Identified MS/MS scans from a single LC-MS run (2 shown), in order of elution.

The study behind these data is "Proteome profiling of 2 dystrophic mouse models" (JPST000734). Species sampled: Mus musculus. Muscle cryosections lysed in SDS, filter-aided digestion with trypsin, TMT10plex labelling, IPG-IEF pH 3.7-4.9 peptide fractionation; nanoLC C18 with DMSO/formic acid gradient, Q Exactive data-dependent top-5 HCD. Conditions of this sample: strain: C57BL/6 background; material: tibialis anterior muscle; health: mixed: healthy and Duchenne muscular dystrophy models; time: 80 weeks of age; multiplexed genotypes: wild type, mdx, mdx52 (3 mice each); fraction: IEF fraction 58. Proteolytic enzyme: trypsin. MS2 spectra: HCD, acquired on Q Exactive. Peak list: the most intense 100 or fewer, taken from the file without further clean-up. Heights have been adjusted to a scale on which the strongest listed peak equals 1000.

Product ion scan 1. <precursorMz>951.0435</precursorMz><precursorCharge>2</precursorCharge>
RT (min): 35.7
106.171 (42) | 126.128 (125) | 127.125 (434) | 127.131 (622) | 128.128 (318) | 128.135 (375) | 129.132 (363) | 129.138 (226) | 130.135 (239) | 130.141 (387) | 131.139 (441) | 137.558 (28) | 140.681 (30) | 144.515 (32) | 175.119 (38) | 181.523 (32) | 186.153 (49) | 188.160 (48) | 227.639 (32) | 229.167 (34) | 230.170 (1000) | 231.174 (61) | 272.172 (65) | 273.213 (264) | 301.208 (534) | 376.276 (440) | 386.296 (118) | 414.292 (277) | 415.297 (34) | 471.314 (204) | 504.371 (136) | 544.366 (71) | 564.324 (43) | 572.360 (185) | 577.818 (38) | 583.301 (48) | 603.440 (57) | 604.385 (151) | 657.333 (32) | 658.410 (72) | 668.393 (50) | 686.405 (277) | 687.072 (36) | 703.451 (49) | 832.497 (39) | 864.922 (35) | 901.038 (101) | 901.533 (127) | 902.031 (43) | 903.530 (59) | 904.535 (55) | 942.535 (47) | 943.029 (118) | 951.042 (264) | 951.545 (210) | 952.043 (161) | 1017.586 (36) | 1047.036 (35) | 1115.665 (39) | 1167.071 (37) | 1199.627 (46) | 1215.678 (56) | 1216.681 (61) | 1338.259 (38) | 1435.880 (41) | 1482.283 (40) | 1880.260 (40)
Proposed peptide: [TMT6plex]-ALGTNPTNAEVK[Succinyl]K[TMT6plex], 0.85
Elemental formula: C77[13C]8H143N19[15N]2O27
Calculated monoisotopic mass: 1900.0671 Da
Protein: Myosin light chain 1/3, skeletal muscle isoform (Myl1, P05977)
Order taken from the database: P6-T7
Fragment annotation: 126.13: tag reporter | 127.13: tag reporter | 127.13: tag reporter | 128.13: tag reporter | 128.14: tag reporter | 129.13: tag reporter | 129.14: tag reporter | 130.14: tag reporter | 130.14: tag reporter | 131.14: tag reporter | 230.17: intact tag | 231.17: intact tag M+1 | 273.21: a(1) | 301.21: b(1) | 376.28: y(1) | 386.30: a(2) | 414.29: b(2) | 415.30: b(2) M+1 | 471.31: b(3) | 544.37: a(4) | 572.36: b(4) | 604.39: y(2) | 658.41: a(5) | 668.39: b(5)-H2O | 686.41: b(5) | 703.45: y(3) | 832.50: y(4) | 903.53: y(5) | 904.54: y(5) M+1 | 942.54: parent-NH3++ | 951.04: parent++ | 951.55: parent++ M+1 | 952.04: parent++ M+2 | 1017.59: y(6) | 1215.68: y(8) | 1216.68: y(8) M+1

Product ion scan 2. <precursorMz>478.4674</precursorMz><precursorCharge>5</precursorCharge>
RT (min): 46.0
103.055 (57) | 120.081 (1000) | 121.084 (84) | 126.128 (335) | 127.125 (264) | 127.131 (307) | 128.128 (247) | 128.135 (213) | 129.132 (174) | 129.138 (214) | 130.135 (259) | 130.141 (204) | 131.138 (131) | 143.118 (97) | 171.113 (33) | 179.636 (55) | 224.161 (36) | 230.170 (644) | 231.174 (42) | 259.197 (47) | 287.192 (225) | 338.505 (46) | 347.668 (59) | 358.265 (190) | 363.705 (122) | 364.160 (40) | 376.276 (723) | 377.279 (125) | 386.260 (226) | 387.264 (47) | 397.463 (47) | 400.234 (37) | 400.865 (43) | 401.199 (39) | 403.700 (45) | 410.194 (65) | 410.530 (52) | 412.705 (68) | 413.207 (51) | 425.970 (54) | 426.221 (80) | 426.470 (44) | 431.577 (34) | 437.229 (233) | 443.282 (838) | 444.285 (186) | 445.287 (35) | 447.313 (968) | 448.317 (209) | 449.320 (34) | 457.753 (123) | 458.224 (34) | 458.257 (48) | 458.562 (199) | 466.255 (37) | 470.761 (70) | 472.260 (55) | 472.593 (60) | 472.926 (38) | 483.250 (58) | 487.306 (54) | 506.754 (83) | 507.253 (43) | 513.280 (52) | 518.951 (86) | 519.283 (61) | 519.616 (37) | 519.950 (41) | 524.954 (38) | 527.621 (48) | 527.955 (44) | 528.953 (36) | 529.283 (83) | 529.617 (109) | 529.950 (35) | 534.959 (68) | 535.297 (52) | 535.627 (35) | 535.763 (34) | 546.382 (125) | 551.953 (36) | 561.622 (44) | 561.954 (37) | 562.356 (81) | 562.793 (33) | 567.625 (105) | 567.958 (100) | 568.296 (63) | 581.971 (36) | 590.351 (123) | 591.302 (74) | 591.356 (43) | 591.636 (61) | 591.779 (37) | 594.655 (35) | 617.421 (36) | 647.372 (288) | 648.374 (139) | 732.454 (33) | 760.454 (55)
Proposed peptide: [TMT6plex]-GVGFGLVDSEK[TMT6plex]DAAVAK[TMT6plex] + a calcium ion in place of two protons (+37.947 Da) (site open), 0.90
Protein: Calsequestrin-1 (Casq1, O09165)
Fragment annotation: 120.08: immonium F | 121.08: immonium F M+1 | 126.13: tag reporter | 127.13: tag reporter | 127.13: tag reporter | 128.13: tag reporter | 128.14: tag reporter | 129.13: tag reporter | 129.14: tag reporter | 130.14: tag reporter | 130.14: tag reporter | 131.14: tag reporter | 143.12: internal GL-CO | 171.11: internal GL | 224.16: y(2)++ | 230.17: intact tag | 231.17: intact tag M+1 | 259.20: a(1) | 287.19: b(1) | 358.27: a(2) | 376.28: y(1) | 377.28: y(1) M+1 | 386.26: b(2) | 387.26: b(2) M+1 | 400.23: y(7)+++ | 412.71: y(6)-NH3++ | 413.21: y(6)-NH3++ M+1 | 443.28: b(3) | 444.29: b(3) M+1 | 445.29: b(3) M+2 | 447.31: y(2) | 448.32: y(2) M+1 | 449.32: y(2) M+2 | 472.26: y(9)+++ | 472.59: y(9)+++ M+1 | 472.93: y(9)+++ M+2 | 487.31: internal EK[TMT6plex] | 546.38: y(3) | 562.36: a(4) | 590.35: b(4) | 591.36: b(4) M+1 | 617.42: y(4) | 647.37: b(5) | 648.37: b(5) M+1 | 760.45: b(6)